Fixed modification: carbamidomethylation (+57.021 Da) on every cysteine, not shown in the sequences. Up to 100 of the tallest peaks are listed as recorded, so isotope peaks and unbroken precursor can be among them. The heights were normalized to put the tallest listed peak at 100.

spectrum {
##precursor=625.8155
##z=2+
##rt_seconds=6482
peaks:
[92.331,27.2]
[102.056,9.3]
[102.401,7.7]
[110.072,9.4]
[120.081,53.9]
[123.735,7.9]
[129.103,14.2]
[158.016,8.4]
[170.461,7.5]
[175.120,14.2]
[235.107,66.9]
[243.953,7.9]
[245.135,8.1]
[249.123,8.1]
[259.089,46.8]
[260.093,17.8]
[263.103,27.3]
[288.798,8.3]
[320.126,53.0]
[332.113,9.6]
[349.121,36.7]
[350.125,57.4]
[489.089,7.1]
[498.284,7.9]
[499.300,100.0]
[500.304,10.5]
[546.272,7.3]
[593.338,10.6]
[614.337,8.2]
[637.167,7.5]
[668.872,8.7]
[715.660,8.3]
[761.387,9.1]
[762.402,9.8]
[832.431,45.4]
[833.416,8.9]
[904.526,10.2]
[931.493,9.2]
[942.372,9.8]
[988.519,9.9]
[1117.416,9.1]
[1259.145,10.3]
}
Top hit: DFGVAFDPLNR
Assignment confidence: 99%
PTMs: none
Chemical formula: C57H83N15O17
Error: +5.8 ppm
Share of listed intensity explained: 50%
Cleavages seen: 7 of 10
Protein match: Nesprin-3 (Syne3, Q4FZC9)
Residues: 551-561
Organism: Mus musculus
Residues the ladder does not order: D1-F2, P8-N10
Labelled peaks: y4 499.300; a2 235.107; immonium F 120.081; b3 320.126; y7 832.431; b2 263.103; y1 175.120; y4 M+1 500.304; y9 988.519; y8 931.493; y6 761.387; y5 614.337

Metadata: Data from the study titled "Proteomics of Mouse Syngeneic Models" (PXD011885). The sample under study is from Mus musculus. Experimental condition: strain: EL4; tumor type: T cell lymphoma; extract: membrane-enriched fraction. The proteins underwent trypsin digestion. Acquisition: HCD on Q Exactive.